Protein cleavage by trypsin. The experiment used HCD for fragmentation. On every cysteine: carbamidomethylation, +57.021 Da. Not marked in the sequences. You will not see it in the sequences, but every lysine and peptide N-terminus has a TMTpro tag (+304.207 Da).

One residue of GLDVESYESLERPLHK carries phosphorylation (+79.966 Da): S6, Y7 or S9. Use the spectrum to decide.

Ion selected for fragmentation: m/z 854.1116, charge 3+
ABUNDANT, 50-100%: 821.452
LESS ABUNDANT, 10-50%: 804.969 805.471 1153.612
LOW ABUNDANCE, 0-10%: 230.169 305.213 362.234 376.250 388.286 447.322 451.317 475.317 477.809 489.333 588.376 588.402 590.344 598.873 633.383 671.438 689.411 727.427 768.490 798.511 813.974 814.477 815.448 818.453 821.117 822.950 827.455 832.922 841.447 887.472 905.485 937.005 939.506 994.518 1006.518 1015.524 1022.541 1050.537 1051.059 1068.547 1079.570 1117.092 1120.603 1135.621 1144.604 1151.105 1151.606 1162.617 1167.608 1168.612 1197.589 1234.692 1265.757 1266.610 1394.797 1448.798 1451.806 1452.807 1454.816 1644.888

The modification is on S9: GLDVESYES(ph)LERPLHK. b7 at 1068.547 and b8 at 1197.589 will fit S9 but will not fit Y7. There is a fit between b6 at 905.485, b7 at 1068.547 and b8 at 1197.589 and S9, and none between b6 at 905.485, b7 at 1068.547 and b8 at 1197.589 and S6.

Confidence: very strong
Marked peaks: 821.452 is p-H3PO4³⁺ | 590.344 is b3 | 451.317 is y1 | 798.511 is y4 | 937.005 is y13-H3PO4²⁺ | 475.317 is b2 | 832.922 is b12-H3PO4²⁺ | 818.453 is b5 | 305.213 is cleaved tag | 598.873 is y7²⁺ | 477.809 is y5²⁺ | 822.950 is y11-H3PO4²⁺ | 1006.518 is b15-H3PO4²⁺ | 633.383 is y8-H3PO4²⁺ | 689.411 is b4 | 588.376 is y2 | 994.518 is y14-H3PO4²⁺ | 887.472 is b6-H2O | 1197.589 is b8 | 362.234 is b1 | 905.485 is b6 | 1266.610 is b9-H3PO4 | 1644.888 is y11-H3PO4 | 1051.059 is y15-H3PO4²⁺ | 1394.797 is y9-H3PO4 | 447.322 is a2 | 1265.757 is y8-H3PO4 | 1050.537 is b7-H2O | 1068.547 is b7